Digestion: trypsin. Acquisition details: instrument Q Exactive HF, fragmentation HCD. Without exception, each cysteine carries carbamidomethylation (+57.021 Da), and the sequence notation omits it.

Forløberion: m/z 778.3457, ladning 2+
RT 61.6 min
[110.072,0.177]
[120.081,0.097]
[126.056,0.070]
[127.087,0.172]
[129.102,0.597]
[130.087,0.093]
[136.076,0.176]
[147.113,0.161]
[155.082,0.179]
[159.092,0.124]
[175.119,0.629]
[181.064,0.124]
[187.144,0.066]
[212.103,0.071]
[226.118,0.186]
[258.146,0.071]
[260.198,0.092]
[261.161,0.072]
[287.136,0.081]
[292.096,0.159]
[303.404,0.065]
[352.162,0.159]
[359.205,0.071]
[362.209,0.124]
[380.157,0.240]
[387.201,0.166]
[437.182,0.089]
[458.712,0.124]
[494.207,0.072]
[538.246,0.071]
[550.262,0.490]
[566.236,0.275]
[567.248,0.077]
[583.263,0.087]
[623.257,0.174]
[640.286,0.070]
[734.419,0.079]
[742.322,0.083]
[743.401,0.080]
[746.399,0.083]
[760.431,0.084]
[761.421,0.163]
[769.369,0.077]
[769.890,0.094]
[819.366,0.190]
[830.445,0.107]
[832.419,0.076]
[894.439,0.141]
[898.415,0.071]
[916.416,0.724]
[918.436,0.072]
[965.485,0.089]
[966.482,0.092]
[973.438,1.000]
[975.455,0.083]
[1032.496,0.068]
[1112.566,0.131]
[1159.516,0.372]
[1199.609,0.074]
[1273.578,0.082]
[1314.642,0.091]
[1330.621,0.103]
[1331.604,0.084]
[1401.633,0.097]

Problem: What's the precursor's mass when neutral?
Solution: 1554.677 Da, which is the difference m/z − 1.00728 multiplied by 2.

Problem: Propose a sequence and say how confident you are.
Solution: GPAGNWGPPGDYPDR (confidence 90%)

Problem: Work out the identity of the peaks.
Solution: 175.119 is y1; 387.201 is y3; 550.262 is y4; 819.366 is y7; 916.416 is y8; 458.712 is y8++; 973.438 is y9; 1159.516 is y10; 1401.633 is y13; 155.082 is b2; 226.118 is b3; 583.263 is b6; 640.286 is b7; 898.415 is y8-H2O; 380.157 is b5-NH3; 566.236 is b6-NH3; 623.257 is b7-NH3; 127.087 is a2; 136.076 is imm Y; 159.092 is imm W

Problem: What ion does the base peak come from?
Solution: m/z 973.438 represents y9, namely the last 9 residues (GPPGDYPDR), charge 1+.

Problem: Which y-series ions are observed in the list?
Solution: y1, y3, y4, y7, y8, y9, y10 and y13.

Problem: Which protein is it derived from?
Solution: Protein PRRC2A (PRRC2A, P48634), residues 418 to 432.

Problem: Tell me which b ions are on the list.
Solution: b2, b3, b6 and b7.